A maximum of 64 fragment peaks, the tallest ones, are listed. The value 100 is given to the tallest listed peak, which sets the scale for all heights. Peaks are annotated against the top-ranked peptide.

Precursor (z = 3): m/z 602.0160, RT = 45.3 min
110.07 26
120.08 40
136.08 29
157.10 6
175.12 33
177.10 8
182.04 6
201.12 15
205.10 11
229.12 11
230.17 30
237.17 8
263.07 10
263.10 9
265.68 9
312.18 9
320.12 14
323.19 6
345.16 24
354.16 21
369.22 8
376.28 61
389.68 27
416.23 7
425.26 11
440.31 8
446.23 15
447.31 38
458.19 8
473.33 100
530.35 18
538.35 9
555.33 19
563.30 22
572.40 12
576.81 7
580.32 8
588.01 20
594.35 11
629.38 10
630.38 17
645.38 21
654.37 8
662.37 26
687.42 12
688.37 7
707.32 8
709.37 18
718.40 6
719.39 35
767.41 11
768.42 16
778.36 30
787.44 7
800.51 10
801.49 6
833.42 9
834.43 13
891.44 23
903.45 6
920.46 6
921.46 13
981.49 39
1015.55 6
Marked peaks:
mz,ion
376.28,y1
473.33,y2
237.17,y2 2+
572.40,y3
687.42,y4
800.51,y5
707.32,b5
778.36,b6
891.44,b7
230.17,whole tag
Assignment: (tmt)-GDGTM(ox)ALILDVPK(tmt)
Confidence: almost certain, 99%
Theoretical neutral mass: 1803.0218 Da | Share of listed intensity explained: 27% | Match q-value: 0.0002 | Neutral mass: 1803.026 Da
Further peaks fit a co-eluting peptide: (tmt)-GEFVGFDIDM(ox)AK(tmt) [z=3] - b2 416.23, y2 447.31, b3 563.30, y3 594.35, b4 662.37, y4 709.37, b5 719.39, b7 981.49

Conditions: Sampled organism(s): Oceanidesulfovibrio marinus. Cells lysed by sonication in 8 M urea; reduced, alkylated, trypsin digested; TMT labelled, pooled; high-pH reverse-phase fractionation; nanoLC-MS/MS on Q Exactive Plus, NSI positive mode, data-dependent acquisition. Recorded for this sample: run type: fraction series; strain: CS1; material: cells. Cleaved with trypsin. Fragmentation by HCD; spectra measured on Q Exactive Plus.